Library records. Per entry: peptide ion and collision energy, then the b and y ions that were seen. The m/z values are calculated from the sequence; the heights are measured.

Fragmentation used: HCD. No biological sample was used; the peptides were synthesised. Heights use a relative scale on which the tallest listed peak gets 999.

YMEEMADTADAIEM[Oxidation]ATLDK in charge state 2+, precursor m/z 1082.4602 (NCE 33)
[147.113,578] = y1, [262.140,579] = y2, [295.111,999] = b2, [375.224,307] = y3, [424.154,715] = b3, [476.271,534] = y4, [547.309,548] = y5, [553.196,442] = b4,
[823.387,358] = y7, [1193.572,213] = y11, [1480.684,341] = y14

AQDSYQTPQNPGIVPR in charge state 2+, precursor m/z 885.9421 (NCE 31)
[175.119,166] = y1, [200.103,233] = b2, [272.172,380] = y2, [315.130,66] = b3, [371.240,199] = y3, [402.162,59] = b4, [484.324,26] = y4, [489.280,32] = y9++,
[539.804,45] = y10++, [541.346,35] = y5, [565.225,53] = b5, [638.398,286] = y6, [693.284,21] = b6, [752.441,57] = y7, [794.332,63] = b7, [880.500,70] = y8,
[977.553,999] = y9, [1078.600,254] = y10, [1133.486,18] = b10, [1206.659,225] = y11, [1369.722,33] = y12, [1400.644,10] = b13, [1499.713,12] = b14, [1571.781,59] = y14

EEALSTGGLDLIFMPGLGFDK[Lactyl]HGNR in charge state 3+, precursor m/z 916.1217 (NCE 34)
[175.119,62] = y1, [259.092,232] = b2, [289.162,14] = y2, [330.130,267] = b3, [346.183,85] = y3, [443.214,17] = b4, [483.242,72] = y4, [501.741,22] = y8++,
[558.283,33] = y9++, [586.794,15] = y10++, [635.320,278] = y11++, [683.358,208] = y5, [700.841,45] = y12++, [774.375,25] = y13++, [798.385,49] = y6, [830.917,8] = y14++,
[887.459,17] = y15++, [945.454,42] = y7, [973.447,35] = b10, [1002.475,185] = y8, [1058.536,15] = y19++, [1086.531,20] = b11, [1115.559,55] = y9, [1152.576,9] = y21++,
[1172.581,118] = y10, [1269.633,999] = y11, [1400.674,198] = y12, [1547.742,286] = y13, [1660.826,66] = y14, [1773.911,16] = y15

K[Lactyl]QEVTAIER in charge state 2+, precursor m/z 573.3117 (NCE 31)
[175.119,859] = y1, [304.162,560] = y2, [329.182,563] = b2, [417.246,84] = y3, [458.225,301] = b3, [473.254,7] = y8++, [488.283,230] = y4, [557.293,100] = b4,
[589.330,406] = y5, [658.341,10] = b5, [688.399,372] = y6, [729.378,24] = b6, [817.441,999] = y7, [945.500,345] = y8, [971.504,29] = b8

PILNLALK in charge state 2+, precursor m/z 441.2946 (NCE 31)
[147.113,673] = y1, [211.144,620] = b2, [260.197,86] = y2, [324.228,23] = b3, [331.234,76] = y3, [438.271,107] = b4, [444.318,96] = y4, [551.355,103] = b5,
[558.361,139] = y5, [622.392,139] = b6, [671.445,999] = y6, [784.529,357] = y7

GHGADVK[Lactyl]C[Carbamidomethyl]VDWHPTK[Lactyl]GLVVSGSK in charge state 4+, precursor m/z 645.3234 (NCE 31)
[147.113,999] = y1, [195.088,350] = b2, [234.145,85] = y2, [252.109,98] = b3, [269.124,15] = b6++, [291.166,200] = y3, [316.190,22] = y9+++, [369.182,522] = b7++,
[378.198,370] = y4, [438.173,205] = b5, [477.267,418] = y5, [498.732,31] = b9++, [528.279,14] = y14+++, [537.242,580] = b6, [561.302,163] = y15+++, [572.832,50] = y11++,
[576.335,145] = y6, [641.362,106] = y12++, [689.419,29] = y7, [714.373,7] = y18+++, [734.365,13] = b19+++, [734.401,274] = y13++, [737.358,416] = b7, [746.441,610] = y8,
[763.376,17] = b20+++, [791.915,357] = y14++, [841.449,266] = y15++, [1001.976,90] = b17++, [1047.604,7] = y10, [1101.044,19] = b19++, [1144.657,676] = y11, [1281.716,15] = y12

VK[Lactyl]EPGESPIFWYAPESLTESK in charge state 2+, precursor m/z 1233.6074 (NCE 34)
[147.113,233] = y1, [234.145,195] = y2, [300.192,492] = b2, [464.235,352] = y4, [583.309,476] = b5, [664.351,222] = y6, [890.447,999] = y8, [961.484,250] = y9,
[1124.547,266] = y10

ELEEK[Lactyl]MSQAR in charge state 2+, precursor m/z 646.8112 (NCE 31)
[175.119,848] = y1, [243.134,412] = b2, [246.156,410] = y2, [351.171,48] = b5++, [372.177,140] = b3, [374.215,293] = y3, [396.705,51] = y6++, [460.207,113] = b7++,
[461.227,53] = y7++, [461.247,692] = y4, [524.237,16] = b8++, [582.290,310] = y9++, [592.287,999] = y5, [701.335,115] = b5, [792.403,440] = y6, [832.376,67] = b6,
[921.446,430] = y7, [1050.488,366] = y8

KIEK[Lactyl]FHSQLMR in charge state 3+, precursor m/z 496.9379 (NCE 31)
[175.119,562] = y1, [242.186,45] = b2, [286.176,7] = b4++, [306.159,112] = y2, [371.229,33] = b3, [386.200,185] = y6++, [419.243,123] = y3, [428.240,57] = b6++,
[459.734,148] = y7++, [471.756,82] = b7++, [535.785,23] = b8++, [547.302,244] = y4, [559.792,386] = y8++, [571.345,47] = b4, [592.327,28] = b9++, [624.314,966] = y9++,
[634.334,913] = y5, [657.847,23] = b10++, [680.856,999] = y10++, [718.413,87] = b5, [771.393,460] = y6, [855.472,6] = b6, [918.461,307] = y7, [942.504,3] = b7,
[1118.578,70] = y8

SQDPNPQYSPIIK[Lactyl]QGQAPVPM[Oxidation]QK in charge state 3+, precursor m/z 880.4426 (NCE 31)
[147.113,104] = y1, [216.098,136] = b2, [275.171,88] = y2, [331.125,190] = b3, [393.713,46] = y7++, [422.207,78] = y3, [428.178,59] = b4, [519.260,999] = y4,
[542.221,171] = b5, [618.328,9] = y5, [639.273,11] = b6, [706.882,12] = y12++, [715.381,408] = y6, [767.332,72] = b7, [770.886,12] = b13++, [786.418,110] = y7,
[811.950,15] = y14++, [914.476,83] = y8, [927.455,6] = b16++, [930.395,267] = b8, [971.498,162] = y9, [1017.427,91] = b9, [1049.554,32] = y18++, [1099.556,54] = y10,
[1109.561,12] = b20++, [1212.615,27] = y21++, [1227.564,80] = b11, [1299.673,45] = y11, [1340.648,17] = b12, [1412.757,17] = y12, [1668.823,11] = b14, [1725.844,5] = b15

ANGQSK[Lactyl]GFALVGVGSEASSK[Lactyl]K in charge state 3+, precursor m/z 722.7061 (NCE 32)
[147.113,227] = y1, [186.087,51] = b2, [243.109,24] = b3, [371.167,47] = b4, [431.706,36] = b8++, [433.217,141] = y8++, [434.261,221] = y3, [467.225,80] = b9++,
[482.751,23] = y9++, [511.262,217] = y10++, [521.293,332] = y4, [523.767,82] = b10++, [573.301,127] = b11++, [592.330,330] = y5, [617.338,4] = y12++, [658.315,5] = b6,
[715.337,103] = b7, [721.373,221] = y6, [808.405,398] = y7, [862.405,87] = b8, [865.426,999] = y8, [898.475,6] = y17++, [910.445,84] = b19++, [933.442,393] = b9,
[962.505,8] = y18++, [964.495,97] = y9, [1021.516,573] = y10, [1046.526,221] = b10, [1120.584,226] = y11, [1145.595,48] = b11, [1202.616,79] = b12, [1233.668,40] = y12,
[1301.685,15] = b13, [1795.944,11] = y17

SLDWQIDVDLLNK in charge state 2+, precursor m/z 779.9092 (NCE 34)
[147.113,250] = y1, [201.123,728] = b2, [261.156,729] = y2, [316.150,999] = b3, [374.240,435] = y3, [487.324,439] = y4, [502.230,213] = b4, [602.351,385] = y5,
[630.288,152] = b5, [701.419,390] = y6, [743.372,89] = b6, [816.446,856] = y7, [929.530,980] = y8, [1057.589,464] = y9, [1243.668,183] = y10, [1358.695,179] = y11

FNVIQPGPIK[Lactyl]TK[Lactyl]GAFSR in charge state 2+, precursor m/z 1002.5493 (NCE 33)
[175.119,108] = y1, [262.119,541] = b2, [361.187,350] = b3, [474.271,49] = b4, [701.888,124] = y12++, [838.442,93] = y7, [1038.558,82] = y8, [1248.695,59] = y10,
[1305.716,103] = y11, [1402.769,999] = y12, [1530.828,98] = y13